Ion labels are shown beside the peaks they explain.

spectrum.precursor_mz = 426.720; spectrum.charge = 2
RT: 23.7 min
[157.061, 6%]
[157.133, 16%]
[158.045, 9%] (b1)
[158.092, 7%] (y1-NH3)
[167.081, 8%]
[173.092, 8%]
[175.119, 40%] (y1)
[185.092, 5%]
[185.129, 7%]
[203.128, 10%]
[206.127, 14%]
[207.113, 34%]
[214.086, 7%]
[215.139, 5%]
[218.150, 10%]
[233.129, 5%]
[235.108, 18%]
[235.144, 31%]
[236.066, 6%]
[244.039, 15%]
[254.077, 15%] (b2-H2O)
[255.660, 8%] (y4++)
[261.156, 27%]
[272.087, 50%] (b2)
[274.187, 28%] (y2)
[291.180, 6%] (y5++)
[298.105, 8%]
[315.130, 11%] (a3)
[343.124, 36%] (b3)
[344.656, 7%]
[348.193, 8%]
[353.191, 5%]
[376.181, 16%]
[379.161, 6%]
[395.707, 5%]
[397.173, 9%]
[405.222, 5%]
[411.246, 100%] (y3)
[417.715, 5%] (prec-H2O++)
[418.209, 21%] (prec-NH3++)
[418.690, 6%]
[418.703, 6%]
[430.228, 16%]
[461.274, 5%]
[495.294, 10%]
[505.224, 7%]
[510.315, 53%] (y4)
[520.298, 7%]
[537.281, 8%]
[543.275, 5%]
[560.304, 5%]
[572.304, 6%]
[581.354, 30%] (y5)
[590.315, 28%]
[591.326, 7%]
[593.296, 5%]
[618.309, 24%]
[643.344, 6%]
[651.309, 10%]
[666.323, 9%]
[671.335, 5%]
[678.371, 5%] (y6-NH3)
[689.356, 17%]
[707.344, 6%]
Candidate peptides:
- [Formyl]-ENAVHVR, probability 90%
Formula: C35H57N13O12; Explained intensity: 46%; Cleavages seen: 6 of 6; From protein: Small heat shock protein (Class I) (hspC, O67316); Organism: Aquifex aeolicus

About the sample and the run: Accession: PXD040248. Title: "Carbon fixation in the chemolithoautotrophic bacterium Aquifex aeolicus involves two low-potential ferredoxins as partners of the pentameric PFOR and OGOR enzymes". Sample: Aquifex aeolicus. Experimental condition: strain: VF5; material: cells; medium: SME mineral medium with thiosulfate under H2/CO2; time: late exponential phase; extract: total protein extract (5% SDS), S-Trap digestion. Digest: trypsin. Measured on Q Exactive (HCD).